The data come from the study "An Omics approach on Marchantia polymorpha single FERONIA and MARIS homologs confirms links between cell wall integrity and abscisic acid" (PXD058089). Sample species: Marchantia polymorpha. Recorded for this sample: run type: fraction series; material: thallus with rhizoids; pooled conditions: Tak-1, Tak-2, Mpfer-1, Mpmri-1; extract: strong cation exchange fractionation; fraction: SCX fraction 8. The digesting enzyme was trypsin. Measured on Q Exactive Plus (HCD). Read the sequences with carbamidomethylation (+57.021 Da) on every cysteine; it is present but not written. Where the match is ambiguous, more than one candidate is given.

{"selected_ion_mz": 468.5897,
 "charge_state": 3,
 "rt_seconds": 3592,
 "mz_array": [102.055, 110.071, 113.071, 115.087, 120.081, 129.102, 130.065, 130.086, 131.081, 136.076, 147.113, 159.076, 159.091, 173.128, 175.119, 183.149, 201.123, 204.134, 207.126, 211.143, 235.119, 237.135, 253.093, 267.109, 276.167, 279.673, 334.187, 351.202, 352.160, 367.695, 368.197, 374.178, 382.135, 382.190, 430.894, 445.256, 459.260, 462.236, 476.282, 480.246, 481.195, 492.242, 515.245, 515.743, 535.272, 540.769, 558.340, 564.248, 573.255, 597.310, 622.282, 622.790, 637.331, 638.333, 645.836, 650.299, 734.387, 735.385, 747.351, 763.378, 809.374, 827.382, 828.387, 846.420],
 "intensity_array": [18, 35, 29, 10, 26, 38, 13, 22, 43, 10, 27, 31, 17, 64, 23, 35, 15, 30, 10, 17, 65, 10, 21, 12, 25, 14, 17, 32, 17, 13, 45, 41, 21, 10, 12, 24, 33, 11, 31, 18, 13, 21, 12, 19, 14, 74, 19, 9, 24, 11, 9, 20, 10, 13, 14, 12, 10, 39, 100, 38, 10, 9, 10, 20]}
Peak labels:
mz,ion
102.055,Imm-E
110.071,Imm-H
129.102,y1-H2O
130.086,y1-NH3
147.113,y1
183.149,a2
211.143,b2
279.673,b5(2+)
334.187,internal PHV
374.178,y7(2+)
430.894,y12(3+)
445.256,internal PLPH
492.242,y9(2+)
535.272,y5
540.769,y10(2+)
558.340,b5
597.310,y11(2+)
645.836,y12(2+)
650.299,y6
747.351,y7
846.420,y8
Candidate sequences:
#1 LPLPHVPDSEATK	99%
Formula: C63H102N16O20 | Monoisotopic mass: 1402.7456 Da | Precursor error: +1.2 ppm | Intensity explained: 39% | Organism: Marchantia polymorpha | Precursor neutral mass: 1402.747 Da